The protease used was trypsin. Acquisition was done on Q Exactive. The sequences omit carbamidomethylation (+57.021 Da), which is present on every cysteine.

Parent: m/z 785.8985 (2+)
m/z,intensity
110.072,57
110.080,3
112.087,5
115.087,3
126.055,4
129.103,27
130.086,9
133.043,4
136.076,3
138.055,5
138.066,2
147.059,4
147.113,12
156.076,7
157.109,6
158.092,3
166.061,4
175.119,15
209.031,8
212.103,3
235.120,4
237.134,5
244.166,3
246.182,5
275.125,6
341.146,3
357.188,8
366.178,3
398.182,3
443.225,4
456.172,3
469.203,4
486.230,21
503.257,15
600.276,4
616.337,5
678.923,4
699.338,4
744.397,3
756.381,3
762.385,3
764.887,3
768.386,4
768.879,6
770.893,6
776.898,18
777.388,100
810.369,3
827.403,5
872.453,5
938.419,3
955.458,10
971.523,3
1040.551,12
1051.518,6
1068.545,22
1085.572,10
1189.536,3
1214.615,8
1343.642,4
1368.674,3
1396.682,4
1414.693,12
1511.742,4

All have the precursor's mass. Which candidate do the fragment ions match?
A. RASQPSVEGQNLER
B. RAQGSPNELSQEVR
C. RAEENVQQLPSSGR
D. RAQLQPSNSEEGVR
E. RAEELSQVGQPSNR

Choose C, RAEENVQQLPSSGR.

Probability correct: 99%
What each peak is: [(777.388, "precursor-NH3(2+)"), (1068.545, "b9"), (486.230, "b4"), (776.898, "precursor-H2O(2+)"), (175.119, "y1"), (503.257, "y5"), (1040.551, "a9"), (1414.693, "y13"), (955.458, "b8"), (1085.572, "y10"), (1214.615, "y11"), (357.188, "b3"), (157.109, "y1-H2O"), (1051.518, "b9-NH3"), (827.403, "b7"), (616.337, "y6"), (872.453, "y8"), (112.087, "imm(R-NH3)"), (699.338, "b6"), (1396.682, "b13"), (469.203, "b4-NH3"), (600.276, "b5"), (1343.642, "y12"), (158.092, "y1-NH3"), (971.523, "y9"), (744.397, "y7"), (810.369, "b7-NH3")]